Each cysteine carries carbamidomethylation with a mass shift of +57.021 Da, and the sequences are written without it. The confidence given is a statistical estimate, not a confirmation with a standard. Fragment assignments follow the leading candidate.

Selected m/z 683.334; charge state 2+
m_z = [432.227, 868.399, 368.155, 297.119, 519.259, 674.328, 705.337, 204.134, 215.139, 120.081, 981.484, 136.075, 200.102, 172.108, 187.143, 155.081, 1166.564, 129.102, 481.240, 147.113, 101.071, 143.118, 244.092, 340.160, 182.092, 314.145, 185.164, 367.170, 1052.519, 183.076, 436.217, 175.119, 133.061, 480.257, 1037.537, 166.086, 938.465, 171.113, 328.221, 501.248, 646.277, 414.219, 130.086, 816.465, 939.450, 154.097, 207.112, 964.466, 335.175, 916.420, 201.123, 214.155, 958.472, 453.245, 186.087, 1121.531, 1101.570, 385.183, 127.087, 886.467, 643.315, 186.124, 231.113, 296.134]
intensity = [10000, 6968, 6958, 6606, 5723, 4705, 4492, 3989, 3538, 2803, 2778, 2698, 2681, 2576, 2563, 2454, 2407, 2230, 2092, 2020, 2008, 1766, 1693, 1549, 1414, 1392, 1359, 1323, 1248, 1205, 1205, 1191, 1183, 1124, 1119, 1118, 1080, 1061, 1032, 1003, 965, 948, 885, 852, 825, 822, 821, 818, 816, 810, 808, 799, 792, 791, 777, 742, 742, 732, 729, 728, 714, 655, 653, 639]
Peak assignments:
432.227	y4+
868.399	y7+
368.155	b4-NH3+
297.119	b3-NH3+
519.259	y5+
674.328	parent-H2O++
705.337	y6+
204.134	y2+
981.484	y8+
136.075	Y immonium
200.102	b2+
172.108	a2+
1166.564	y10+
129.102	y1-H2O+
481.240	b5-NH3+
147.113	y1+
101.071	a1+
182.092	b2-H2O+
314.145	b3+
367.170	b4-H2O+
1052.519	y9+
183.076	b2-NH3+
480.257	b5-H2O+
501.248	y5-H2O+
414.219	y4-H2O+
130.086	y1-NH3+
964.466	y8-NH3+
335.175	y3+
186.087	internal AN
385.183	b4+
643.315	b6-H2O+
186.124	y2-H2O+
296.134	b3-H2O+
Proposed peptides: {"QANALYWSPMGK": "confident, 99%"}
Modifications: none
Formula: C62H92N16O17S
Theoretical neutral mass: 1364.6547 Da
Intensity explained: 69%
Protein match: Eukaryotic translation initiation factor 3 subunit B (AXG93_2646s1190, A0A176W7B0)
Protein positions: 535-546
Order taken from the database: Q1-A2

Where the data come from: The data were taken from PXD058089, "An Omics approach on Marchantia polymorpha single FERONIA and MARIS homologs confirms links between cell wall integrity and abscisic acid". Organism of origin: Marchantia polymorpha. Conditions of this sample: run type: fraction series; material: thallus with rhizoids; pooled conditions: Tak-1, Tak-2, Mpfer-1, Mpmri-1; extract: strong cation exchange fractionation; fraction: SCX fraction 5. Proteolysis was carried out with trypsin. Spectra from Q Exactive Plus, fragmentation method HCD.